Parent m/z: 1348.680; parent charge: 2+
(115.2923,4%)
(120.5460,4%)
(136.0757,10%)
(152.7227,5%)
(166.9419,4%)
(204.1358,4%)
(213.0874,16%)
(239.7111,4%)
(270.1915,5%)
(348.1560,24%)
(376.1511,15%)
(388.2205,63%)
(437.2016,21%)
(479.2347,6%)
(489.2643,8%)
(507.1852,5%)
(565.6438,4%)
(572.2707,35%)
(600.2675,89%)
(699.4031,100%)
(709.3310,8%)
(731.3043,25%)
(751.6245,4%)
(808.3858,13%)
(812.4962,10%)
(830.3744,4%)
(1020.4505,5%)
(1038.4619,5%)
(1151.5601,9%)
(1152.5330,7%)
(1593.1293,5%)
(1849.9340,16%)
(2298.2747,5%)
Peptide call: QLPDYMVPAYFTEVTEIPLTPSGK [strong]
Molecular formula: C125H190N26O38S
Share of listed intensity explained: 70%
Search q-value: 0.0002
Protein match: Surfactin synthase subunit 1 (srfAA, P27206)
Position in protein: 927-950
Species: Bacillus subtilis
Residues the ladder does not order: Q1-V7, P8-E16, P18-L19, P21-S22, G23-K24
Assignments: 204.14 = y2; 388.22 = y4; 489.26 = y5; 699.40 = y7; 812.50 = y8; 1849.93 = y17; 437.20 = b4-NH3; 600.27 = b5-NH3; 731.30 = b6-NH3; 830.37 = b7-NH3; 213.09 = internal PD; 376.15 = internal PDY; 136.08 = Y immonium

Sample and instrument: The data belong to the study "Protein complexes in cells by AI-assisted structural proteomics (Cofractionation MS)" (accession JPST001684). In terms of species, the sample is from Bacillus subtilis subsp. subtilis str. 168. Sample details: strain: 168. Proteins were digested with trypsin. Instrument of acquisition: Q Exactive.